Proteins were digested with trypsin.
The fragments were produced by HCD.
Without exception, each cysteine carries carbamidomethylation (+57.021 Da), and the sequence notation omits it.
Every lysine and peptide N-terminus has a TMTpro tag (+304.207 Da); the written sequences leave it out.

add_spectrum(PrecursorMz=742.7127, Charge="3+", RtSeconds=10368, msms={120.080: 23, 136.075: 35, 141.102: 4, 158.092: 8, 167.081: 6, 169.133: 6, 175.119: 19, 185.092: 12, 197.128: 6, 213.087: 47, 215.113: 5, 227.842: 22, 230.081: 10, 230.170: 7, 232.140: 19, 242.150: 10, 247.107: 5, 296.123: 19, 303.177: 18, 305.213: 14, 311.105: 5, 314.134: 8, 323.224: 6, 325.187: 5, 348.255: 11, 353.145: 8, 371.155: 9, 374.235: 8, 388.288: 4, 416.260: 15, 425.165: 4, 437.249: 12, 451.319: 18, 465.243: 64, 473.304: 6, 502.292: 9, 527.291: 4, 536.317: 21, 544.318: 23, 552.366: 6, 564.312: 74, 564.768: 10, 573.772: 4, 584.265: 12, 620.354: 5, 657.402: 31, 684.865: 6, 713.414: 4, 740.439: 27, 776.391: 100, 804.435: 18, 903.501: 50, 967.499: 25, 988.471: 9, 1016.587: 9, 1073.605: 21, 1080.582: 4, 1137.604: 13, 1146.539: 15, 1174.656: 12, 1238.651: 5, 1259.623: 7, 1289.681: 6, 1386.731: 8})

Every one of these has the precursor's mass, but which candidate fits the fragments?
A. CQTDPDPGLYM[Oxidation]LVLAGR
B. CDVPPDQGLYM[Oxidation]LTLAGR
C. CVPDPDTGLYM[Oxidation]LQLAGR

C
b and y ions matched to peaks: 5 for A, 9 for B and 17 for C.

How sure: secure
Peaks accounted for: y1 +R (175.12), y2 +G (232.14), y3 +A (303.18), y4 +L (416.26), y5 +Q (544.32), y6 +L (657.40), y7 +M[Oxidation] (804.44), y8 +Y (967.50), y9 +L (1080.58), y10 +G (1137.60), y11 +T (1238.65), b1 +C (465.24), b2 +V (564.31), b4 +PD (776.39), b6 +PD (988.47), b8 +TG (1146.54), b9 +L (1259.62), y1-NH3 (158.09), y2-NH3 (215.11), y5-NH3 (527.29), y7-CH4SO (740.44), y8-CH4SO (903.50), y9-CH4SO (1016.59), y10-CH4SO (1073.61), y11-CH4SO (1174.66), y12-CH4SO (1289.68), y13-CH4SO (1386.73), a1 (437.25), a2 (536.32), internal-VP-CO (169.13), internal-PD-CO (185.09), internal-VP (197.13), internal-PD (213.09), internal-LQ (242.15), internal-PDT-H2O (296.12), internal-YM[Oxidation] (311.11), internal-PDT (314.13), internal-PDTG (371.16), internal-PDPD (425.17), Imm-Y (136.08), intact tag (305.21)